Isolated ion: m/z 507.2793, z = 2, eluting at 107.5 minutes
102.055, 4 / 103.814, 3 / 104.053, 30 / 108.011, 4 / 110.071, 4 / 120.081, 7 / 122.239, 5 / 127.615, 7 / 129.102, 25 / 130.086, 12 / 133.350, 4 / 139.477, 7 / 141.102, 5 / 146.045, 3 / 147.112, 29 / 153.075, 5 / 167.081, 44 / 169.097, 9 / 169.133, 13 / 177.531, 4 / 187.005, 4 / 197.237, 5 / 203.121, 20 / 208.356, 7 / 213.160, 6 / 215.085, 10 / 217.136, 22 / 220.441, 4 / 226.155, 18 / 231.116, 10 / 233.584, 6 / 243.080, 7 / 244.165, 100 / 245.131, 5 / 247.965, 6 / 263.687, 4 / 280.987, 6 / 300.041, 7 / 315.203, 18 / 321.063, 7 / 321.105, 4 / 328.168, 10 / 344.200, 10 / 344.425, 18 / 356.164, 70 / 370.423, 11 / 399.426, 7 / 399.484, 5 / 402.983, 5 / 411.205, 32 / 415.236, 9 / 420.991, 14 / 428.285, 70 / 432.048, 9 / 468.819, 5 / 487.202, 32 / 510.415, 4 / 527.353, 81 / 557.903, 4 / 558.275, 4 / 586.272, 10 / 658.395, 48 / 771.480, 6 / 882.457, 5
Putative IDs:
- [Gln->pyro-Glu]-QMIMVLAPK - 99%
Modifications: cyclisation to pyroglutamate on the N-terminus | Theoretical neutral mass: 1012.5449 Da | Matched intensity: 70% | Bonds covered: 7 of 8 | Protein: Translation initiation factor IF-3 (infC, P0A709) | Protein positions: 169-177 | Measured neutral mass: 1012.544 Da
Peak identities: 147.112 y1+; 244.165 y2+; 315.203 y3+; 428.285 y4+; 527.353 y5+; 658.395 y6+; 771.480 y7+; 243.080 b2+; 356.164 b3+; 487.202 b4+; 586.272 b5+; 129.102 y1-H2O+; 130.086 y1-NH3+; 226.155 y2-H2O+; 215.085 a2+; 328.168 a3+; 558.275 a5+; 141.102 int AP-CO; 169.097 int AP; 203.121 int MV-CO; 213.160 int VL; 217.136 int MI-CO; 231.116 int MV; 245.131 int MI; 344.200 int IMV; 415.236 int MVLA; 104.053 imm M

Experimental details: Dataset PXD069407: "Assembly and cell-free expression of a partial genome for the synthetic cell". Sample details: material: cell-free expression reaction (PURE system); time: 16 h at 37 °C; extract: tryptic digest. Proteins were cut into peptides with trypsin. Source instrument: Q Exactive.